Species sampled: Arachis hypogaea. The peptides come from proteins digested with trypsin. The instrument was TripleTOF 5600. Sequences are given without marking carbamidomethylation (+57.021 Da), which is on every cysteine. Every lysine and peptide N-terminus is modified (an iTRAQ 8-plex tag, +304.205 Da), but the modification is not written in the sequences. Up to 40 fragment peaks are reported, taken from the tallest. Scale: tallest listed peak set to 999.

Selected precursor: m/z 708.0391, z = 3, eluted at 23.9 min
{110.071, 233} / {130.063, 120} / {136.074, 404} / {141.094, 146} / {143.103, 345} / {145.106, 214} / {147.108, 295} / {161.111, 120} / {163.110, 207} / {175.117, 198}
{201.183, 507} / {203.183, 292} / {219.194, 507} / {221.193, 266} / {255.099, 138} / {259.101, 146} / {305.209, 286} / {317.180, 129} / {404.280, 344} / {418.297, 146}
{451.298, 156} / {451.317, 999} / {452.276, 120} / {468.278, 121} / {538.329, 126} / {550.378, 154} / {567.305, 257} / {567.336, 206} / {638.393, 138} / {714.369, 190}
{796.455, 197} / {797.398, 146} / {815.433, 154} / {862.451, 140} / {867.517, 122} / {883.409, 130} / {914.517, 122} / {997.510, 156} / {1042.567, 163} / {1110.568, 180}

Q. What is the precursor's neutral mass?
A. 2121.095 Da, from (m/z − 1.00728) × 3.

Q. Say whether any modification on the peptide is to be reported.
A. No.

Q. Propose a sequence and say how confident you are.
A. FDFTVQNDGEDVK
Certainty: 99%

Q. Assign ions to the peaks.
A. y1 = 451.317; y2 = 550.378; b1 = 452.276; b2 = 567.305; b3 = 714.369; b4 = 815.433; b6 = 1042.567; b4-H2O = 797.398; whole tag = 305.209

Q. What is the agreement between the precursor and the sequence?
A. Error in ppm: +5.4 (calculated m/z 708.0353).

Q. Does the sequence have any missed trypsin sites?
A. Zero.